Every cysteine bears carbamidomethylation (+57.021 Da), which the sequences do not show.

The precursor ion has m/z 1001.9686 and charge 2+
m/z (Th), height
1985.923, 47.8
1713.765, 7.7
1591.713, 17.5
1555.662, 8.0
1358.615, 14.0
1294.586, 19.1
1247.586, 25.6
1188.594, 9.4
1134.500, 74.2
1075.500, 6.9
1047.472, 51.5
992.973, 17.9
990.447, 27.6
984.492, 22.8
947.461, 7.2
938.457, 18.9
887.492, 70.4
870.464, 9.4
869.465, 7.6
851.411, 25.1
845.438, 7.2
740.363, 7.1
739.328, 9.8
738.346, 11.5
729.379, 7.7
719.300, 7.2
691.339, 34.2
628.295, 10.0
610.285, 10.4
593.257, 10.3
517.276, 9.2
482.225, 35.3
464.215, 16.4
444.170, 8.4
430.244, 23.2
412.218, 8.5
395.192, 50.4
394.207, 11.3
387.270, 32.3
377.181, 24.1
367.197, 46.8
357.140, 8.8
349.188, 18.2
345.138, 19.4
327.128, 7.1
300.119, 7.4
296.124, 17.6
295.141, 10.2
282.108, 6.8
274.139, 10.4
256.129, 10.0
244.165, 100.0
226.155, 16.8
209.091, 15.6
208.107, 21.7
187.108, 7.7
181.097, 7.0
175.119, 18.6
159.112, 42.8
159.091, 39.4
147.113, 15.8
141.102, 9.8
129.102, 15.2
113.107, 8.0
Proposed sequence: QPSVSEQLSGPSDSSSWPK - 99%
Mods: none
Explained intensity: 65%
Bonds covered: 11 of 18
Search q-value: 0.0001
Observed mass: 2001.923 Da
Stretches of unproven order: Q1-V4, S5-E6, P11-D13
Marked peaks: 244.165 (y2), 1134.500 (y11), 1047.472 (y10), 395.192 (b4-NH3), 159.112 (SV-CO internal), 159.091 (immonium W), 482.225 (b5-NH3), 691.339 (y6), 990.447 (y9), 1247.586 (y12), 430.244 (y3), 208.107 (b2-H2O), 345.138 (SEQ internal), 1294.586 (b13-H2O), 938.457 (b9-H2O), 992.973 (parent-H2O++), 296.124 (b3-NH3), 1591.713 (y15), 226.155 (y2-H2O), 147.113 (y1), 209.091 (b2-NH3), 129.102 (y1-H2O), 1358.615 (y13-NH3), 738.346 (b7-H2O), 394.207 (b4-H2O), 274.139 (SVS internal), 610.285 (b6-H2O), 295.141 (b3-H2O), 256.129 (SVS-H2O internal), 628.295 (b6), 739.328 (b7-NH3), 517.276 (y4), 357.140 (GPSD internal), 412.218 (b4), 187.108 (SV internal), 300.119 (PSD internal), 327.128 (SEQ-H2O internal), 282.108 (PSD-H2O internal)

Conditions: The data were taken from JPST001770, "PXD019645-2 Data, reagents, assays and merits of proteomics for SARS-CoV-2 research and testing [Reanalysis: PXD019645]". Protein cleavage by trypsin. Acquisition was done on Orbitrap Fusion Lumos.